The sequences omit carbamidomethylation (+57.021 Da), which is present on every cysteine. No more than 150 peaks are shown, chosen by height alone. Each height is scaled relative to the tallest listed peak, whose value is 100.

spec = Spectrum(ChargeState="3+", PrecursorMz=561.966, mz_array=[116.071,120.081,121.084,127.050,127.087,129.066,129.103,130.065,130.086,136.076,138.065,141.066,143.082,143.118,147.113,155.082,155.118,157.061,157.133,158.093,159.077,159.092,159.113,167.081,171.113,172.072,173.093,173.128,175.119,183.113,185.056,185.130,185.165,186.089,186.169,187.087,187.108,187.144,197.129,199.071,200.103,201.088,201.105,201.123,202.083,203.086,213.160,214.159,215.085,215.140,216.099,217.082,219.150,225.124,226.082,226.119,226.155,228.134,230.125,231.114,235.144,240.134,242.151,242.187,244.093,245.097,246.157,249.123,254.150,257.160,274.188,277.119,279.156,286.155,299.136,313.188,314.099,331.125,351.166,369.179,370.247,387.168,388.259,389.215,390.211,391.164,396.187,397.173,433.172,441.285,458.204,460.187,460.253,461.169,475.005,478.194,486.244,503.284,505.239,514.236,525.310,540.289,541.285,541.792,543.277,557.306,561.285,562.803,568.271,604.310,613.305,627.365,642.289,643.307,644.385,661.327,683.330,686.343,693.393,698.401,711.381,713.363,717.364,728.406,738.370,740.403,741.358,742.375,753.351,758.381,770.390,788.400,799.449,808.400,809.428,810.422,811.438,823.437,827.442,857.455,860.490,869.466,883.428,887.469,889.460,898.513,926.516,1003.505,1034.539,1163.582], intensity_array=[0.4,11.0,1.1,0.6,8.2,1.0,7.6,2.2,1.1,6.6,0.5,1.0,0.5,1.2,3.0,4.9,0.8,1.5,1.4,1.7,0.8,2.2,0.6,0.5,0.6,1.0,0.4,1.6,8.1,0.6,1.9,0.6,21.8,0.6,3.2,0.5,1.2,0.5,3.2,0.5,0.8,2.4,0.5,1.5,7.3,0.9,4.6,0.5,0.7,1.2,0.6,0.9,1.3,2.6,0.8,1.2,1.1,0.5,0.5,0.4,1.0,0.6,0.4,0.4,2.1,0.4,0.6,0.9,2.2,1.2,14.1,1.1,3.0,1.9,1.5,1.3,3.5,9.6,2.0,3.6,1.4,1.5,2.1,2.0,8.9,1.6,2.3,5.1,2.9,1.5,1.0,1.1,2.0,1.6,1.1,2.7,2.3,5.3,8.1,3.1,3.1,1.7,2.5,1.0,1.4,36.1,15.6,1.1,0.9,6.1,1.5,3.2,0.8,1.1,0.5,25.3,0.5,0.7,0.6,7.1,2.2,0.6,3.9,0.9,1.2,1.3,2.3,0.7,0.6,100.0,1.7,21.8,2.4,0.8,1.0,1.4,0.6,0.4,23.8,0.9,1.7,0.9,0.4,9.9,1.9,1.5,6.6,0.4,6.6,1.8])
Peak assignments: 175.119: y_1+, 390.211: y_3+, 505.239: y_4+, 604.310: y_5+, 661.327: y_6+, 758.381: y_7+, 857.455: y_8+, 242.187: b_2+, 370.247: b_3+, 441.285: b_4+, 627.365: b_5+, 698.401: b_6+, 827.442: b_7+, 926.516: b_8+, 158.093: y_1-NH3+, 741.358: y_7-NH3+, 613.305: y_11-H2O++, 809.428: b_7-H2O+, 810.422: b_7-NH3+, 503.284: b_9-H2O++, 799.449: a_7+, 898.513: a_8+, 127.087: internal-PG-CO, 155.082: internal-PG, 173.093: internal-AE-CO, 197.129: internal-VP, 200.103: internal-QA, 201.088: internal-AE, 216.099: internal-QS, 242.151: internal-LQ, 244.093: internal-DQ, 254.150: internal-VPG, 313.188: internal-LQA, 331.125: internal-DQS, 369.179: internal-PGVD, 387.168: internal-WAE, 458.204: internal-AWAE, 159.092: W immonium, 245.097: internal-DQ isotope
Rank 1: KLQAWAEVPGVDQSR (high, 99%)
Formula: C74H118N22O23 | Cleavages seen: 12 of 14 | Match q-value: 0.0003 | Organism: Enterobacter cloacae | Precursor neutral mass: 1682.876 Da | Stretches of unproven order: K1-L2, Q13-S14

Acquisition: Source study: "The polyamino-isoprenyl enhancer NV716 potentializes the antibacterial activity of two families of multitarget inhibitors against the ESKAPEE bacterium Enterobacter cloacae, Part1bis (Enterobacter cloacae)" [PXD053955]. Sample origin: Enterobacter cloacae. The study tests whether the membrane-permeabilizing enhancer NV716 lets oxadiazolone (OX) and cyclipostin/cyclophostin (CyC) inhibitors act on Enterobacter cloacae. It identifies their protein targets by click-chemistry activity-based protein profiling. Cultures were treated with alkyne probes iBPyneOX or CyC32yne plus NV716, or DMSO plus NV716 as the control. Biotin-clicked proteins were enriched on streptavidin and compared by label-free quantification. Sample conditions: strain: ATCC 23355; material: cell lysate; extract: streptavidin enrichment of click-labelled proteins. Protease for the digest: trypsin. Measured on Q Exactive Plus. Processing: isotope clusters collapsed and converted to charge 1; other peaks left as measured.